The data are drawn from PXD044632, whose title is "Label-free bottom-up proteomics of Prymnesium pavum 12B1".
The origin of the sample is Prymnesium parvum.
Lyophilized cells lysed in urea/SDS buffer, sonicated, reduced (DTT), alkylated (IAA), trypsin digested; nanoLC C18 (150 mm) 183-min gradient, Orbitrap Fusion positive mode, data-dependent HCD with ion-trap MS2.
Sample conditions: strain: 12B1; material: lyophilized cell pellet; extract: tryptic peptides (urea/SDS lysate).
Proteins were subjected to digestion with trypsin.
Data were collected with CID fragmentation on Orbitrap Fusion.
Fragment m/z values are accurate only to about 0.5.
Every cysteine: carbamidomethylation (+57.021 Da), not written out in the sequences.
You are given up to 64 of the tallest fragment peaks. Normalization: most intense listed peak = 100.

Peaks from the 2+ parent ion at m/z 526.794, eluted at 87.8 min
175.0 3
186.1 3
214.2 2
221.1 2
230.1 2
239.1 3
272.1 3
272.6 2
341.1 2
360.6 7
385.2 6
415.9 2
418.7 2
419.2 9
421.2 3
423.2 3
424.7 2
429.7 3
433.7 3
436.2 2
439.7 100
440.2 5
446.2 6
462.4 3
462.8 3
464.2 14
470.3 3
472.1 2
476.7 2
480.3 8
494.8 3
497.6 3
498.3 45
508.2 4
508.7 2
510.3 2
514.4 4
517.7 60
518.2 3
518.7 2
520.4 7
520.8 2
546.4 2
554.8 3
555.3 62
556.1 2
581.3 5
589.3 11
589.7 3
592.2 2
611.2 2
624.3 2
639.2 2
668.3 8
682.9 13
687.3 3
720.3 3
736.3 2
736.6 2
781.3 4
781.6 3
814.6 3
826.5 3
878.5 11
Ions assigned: 555.3 (y4); 668.3 (y5 +L); 439.7 (y7++ +PL); 385.2 (b4); 498.3 (b5 +L); 480.3 (b5-H2O); 878.5 (y7 or b8); 517.7 (p-H2O++)
Peptide: SSPLLPWPR (almost certain, 99%)
Chemical formula: C50H77N13O12; Share of listed intensity explained: 60%; Backbone bonds with an ion: 3 of 8; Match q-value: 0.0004; Neutral mass: 1051.573 Da; Residues whose order the peaks leave open: P3-L4, P6-R9